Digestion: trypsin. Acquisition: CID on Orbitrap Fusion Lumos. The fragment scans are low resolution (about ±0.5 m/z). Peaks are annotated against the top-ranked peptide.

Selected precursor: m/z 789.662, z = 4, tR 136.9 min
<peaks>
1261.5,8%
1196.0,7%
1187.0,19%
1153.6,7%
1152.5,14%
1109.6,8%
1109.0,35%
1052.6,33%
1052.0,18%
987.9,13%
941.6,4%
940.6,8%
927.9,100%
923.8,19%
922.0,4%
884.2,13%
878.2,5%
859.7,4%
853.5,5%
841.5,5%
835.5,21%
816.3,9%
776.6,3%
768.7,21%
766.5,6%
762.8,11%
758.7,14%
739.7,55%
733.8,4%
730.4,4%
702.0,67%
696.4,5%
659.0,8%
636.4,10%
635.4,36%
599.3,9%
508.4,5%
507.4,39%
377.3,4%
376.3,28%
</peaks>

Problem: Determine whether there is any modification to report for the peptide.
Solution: Yes. Modification entry: a TMT 6/10/11-plex tag on the N-terminus and a TMT 6/10/11-plex tag on K23.

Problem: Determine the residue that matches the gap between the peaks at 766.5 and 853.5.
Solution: It works out to 87.0, which fits serine (S) (residue mass 87.0).

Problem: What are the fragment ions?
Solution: {"y1": 376.3, "y2": 507.4, "y3": 635.4, "y4": 766.5, "y5": 853.5, "y6": 940.6, "b11++": 758.7, "b12++": 816.3, "b13++": 859.7, "b14++": 923.8, "b15++": 987.9, "b16++": 1052.0, "b17++": 1109.0, "b18++": 1152.5, "b20++": 1261.5, "y5-H2O": 835.5, "a8": 1109.6, "b19-H2O++ or b19-NH3++": 1187.0, "y1 13C": 377.3, "y2 13C": 508.4, "y3 13C": 636.4}

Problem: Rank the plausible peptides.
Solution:
1) (tmt)-AQLEPLQQHLQDSQQEISSMQMK(tmt), near certain, 99%

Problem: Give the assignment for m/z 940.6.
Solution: The signal at m/z 940.6 is annotated y6: the last 6 residues (SSMQMK), charge 1+.

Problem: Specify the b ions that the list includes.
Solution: b11, b12, b13, b14, b15, b16, b17, b18 and b20.